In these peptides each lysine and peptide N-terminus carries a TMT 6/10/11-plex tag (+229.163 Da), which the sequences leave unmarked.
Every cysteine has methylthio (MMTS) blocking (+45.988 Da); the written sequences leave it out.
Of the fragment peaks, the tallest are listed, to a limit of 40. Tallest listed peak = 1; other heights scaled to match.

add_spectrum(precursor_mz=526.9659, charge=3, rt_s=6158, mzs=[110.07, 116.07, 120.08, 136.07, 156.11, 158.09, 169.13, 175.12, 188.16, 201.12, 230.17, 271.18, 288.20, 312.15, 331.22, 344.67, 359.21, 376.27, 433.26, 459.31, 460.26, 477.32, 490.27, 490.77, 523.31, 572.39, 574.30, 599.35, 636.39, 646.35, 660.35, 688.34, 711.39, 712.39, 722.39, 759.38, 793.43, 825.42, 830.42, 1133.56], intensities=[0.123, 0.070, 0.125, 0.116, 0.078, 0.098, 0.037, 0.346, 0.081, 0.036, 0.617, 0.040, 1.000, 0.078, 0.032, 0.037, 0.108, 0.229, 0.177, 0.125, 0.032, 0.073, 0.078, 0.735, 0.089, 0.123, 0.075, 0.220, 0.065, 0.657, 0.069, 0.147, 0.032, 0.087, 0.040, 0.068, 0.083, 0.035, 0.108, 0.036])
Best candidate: ETNNAAIIM[+15.9949]K
Posterior probability: 90%
Mods: oxidation on M9
Monoisotopic mass: 1577.8853 Da
Precursor mass error: -5.9 ppm
Intensity explained: 29%
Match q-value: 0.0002
Order taken from the database: none
Ion assignments:
* 376.27 = y1
* 523.31 = y2
* 636.39 = y3
* 359.21 = b1
* 460.26 = b2
* 574.30 = b3
* 688.34 = b4
* 759.38 = b5
* 830.42 = b6
* 459.31 = y2-CH4SO
* 572.39 = y3-CH4SO
* 331.22 = a1
* 660.35 = a4
* 230.17 = whole tag

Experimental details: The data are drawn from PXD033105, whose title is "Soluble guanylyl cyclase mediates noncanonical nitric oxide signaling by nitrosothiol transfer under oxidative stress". The study's record names Mus musculus and Rattus norvegicus. The study asks how soluble guanylyl cyclase (GC1) alpha subunit transfers nitrosothiols to other proteins (transnitrosation) under oxidative stress, including to oxidized thioredoxin 1 and RhoA. Cysteine S-nitrosation targets were identified by TMT-labelled quantitative proteomics with biotin-switch enrichment of modified peptides. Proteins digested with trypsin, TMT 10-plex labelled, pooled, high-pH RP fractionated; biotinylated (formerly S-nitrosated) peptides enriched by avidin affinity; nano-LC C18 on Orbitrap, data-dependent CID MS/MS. Proteolytic enzyme: trypsin. Spectra from Q Exactive HF.